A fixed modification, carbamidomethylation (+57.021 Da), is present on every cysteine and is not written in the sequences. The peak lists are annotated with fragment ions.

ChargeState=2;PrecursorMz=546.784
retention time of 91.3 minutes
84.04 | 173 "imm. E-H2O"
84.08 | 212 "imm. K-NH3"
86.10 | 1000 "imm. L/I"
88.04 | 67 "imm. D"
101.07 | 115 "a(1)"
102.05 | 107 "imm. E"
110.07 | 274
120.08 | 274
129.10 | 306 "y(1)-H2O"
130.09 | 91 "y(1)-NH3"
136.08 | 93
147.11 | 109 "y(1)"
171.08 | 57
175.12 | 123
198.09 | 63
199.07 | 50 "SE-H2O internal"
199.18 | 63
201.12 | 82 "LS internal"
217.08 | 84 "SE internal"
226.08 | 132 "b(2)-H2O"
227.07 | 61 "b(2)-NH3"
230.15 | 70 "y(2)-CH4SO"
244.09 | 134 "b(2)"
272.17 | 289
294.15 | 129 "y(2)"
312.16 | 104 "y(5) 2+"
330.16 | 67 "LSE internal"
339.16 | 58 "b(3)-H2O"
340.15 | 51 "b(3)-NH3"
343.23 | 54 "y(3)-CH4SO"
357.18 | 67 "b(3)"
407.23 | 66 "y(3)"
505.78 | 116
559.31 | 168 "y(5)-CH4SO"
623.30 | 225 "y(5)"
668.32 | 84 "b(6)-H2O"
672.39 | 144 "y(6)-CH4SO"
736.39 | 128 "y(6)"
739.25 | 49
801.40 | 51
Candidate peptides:
1) QDILSELM[Oxidation]K | secure, 99%
Mods: oxidation on M8
Calculated mass: 1091.5533 Da
Cleavages seen: 6 of 8
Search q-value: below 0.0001
Neutral mass: 1091.553 Da
Stretches of unproven order: Q1-D2, S5-E6

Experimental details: Derived from Mytilus edulis. Sample details: material: digestive gland mitochondria; extract: phosphoprotein enrichment; treatment: normoxic control. Proteins were digested with trypsin. What were the spectra measured on? Q Exactive.